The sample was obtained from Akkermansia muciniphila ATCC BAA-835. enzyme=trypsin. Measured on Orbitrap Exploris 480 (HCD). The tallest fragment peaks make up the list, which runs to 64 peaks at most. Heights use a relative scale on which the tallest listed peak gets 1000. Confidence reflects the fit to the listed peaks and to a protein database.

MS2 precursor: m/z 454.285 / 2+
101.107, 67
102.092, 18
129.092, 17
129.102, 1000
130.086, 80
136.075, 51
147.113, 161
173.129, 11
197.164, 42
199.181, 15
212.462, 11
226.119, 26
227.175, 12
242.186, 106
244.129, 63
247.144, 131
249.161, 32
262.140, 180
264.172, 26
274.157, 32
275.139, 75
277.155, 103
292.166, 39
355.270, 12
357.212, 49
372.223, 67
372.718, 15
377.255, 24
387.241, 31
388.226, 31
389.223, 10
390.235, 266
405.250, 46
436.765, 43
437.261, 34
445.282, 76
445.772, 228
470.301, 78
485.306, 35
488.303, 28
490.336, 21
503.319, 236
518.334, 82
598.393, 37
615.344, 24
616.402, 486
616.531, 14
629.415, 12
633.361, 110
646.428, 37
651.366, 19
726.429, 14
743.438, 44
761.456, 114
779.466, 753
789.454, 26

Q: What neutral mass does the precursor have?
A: Mass (neutral) 906.555 Da, computed as (m/z − 1.00728) × 2.

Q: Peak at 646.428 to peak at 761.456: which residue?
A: The gap amounts to 115.028; the matching residue is aspartate (D) at residue mass 115.027.

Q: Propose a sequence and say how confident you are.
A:
1) KYLLKDK (confident, 99%)

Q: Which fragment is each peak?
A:
129.102: y1-H2O
779.466: y6
616.402: y5
390.235: y3
503.319: y4
445.772: p-NH3²⁺
262.140: y2
147.113: y1
761.456: b6
242.186: int. LK
277.155: int. YL
518.334: b4
130.086: y1-NH3
470.301: int. LLKD
445.282: p-H2O²⁺
275.139: b2-NH3
101.107: a1
372.223: y3-H2O
244.129: y2-H2O
136.075: immonium Y
357.212: int. LKD
405.250: b3
743.438: b6-H2O
292.166: b2
598.393: y5-H2O
646.428: b5
485.306: y4-H2O
274.157: b2-H2O
249.161: int. YL-CO
388.226: b3-NH3
387.241: b3-H2O
264.172: a2
377.255: a3
490.336: a4
199.181: int. LL-CO
372.718: b6-NH3²⁺
355.270: int. LLK
227.175: int. LL

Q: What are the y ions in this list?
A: y1, y2, y3, y4, y5 and y6.

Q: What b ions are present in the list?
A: b2, b3, b4, b5 and b6.